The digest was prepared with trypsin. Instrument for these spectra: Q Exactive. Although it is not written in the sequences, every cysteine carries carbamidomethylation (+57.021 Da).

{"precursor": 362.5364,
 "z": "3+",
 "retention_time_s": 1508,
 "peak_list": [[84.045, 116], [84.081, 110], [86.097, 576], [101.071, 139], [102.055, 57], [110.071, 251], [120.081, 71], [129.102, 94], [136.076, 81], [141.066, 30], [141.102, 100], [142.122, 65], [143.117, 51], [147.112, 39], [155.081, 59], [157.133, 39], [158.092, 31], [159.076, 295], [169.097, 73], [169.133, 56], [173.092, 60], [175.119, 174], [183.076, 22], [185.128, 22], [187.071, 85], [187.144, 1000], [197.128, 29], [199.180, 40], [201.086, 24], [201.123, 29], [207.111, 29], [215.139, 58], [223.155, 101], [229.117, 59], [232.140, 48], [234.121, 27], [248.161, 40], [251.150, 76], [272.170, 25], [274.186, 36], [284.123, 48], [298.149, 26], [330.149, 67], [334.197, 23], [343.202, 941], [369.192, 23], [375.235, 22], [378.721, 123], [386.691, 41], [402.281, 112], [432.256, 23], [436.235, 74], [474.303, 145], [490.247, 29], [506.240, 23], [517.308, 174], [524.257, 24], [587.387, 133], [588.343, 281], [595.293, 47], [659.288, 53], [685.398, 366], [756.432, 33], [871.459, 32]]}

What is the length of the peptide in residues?
Number of residues: 10.

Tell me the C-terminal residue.
The residue is arginine (R).

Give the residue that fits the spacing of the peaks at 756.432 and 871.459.
The two peaks differ by 115.027; this matches aspartate (D), residue mass 115.027.

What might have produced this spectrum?
TIDAPADKVR
Match probability: 0.99
Next best: none in contention

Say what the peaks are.
  84.081 immonium K-NH3
  86.097 immonium L/I
  141.102 internal-AP-CO
  158.092 y1-NH3+
  159.076 internal-DA-CO
  169.097 internal-AP
  175.119 y1+
  187.071 internal-DA
  187.144 a2+
  197.128 b2-H2O+
  201.123 internal-ID-CO
  215.139 b2+
  229.117 internal-ID
  274.186 y2+
  284.123 internal-DAP
  334.197 y6-H2O++
  343.202 y6++
  378.721 y7++
  402.281 y3+
  436.235 y8++
  517.308 y4+
  588.343 y5+
  685.398 y6+
  756.432 y7+
  871.459 y8+

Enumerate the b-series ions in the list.
b2.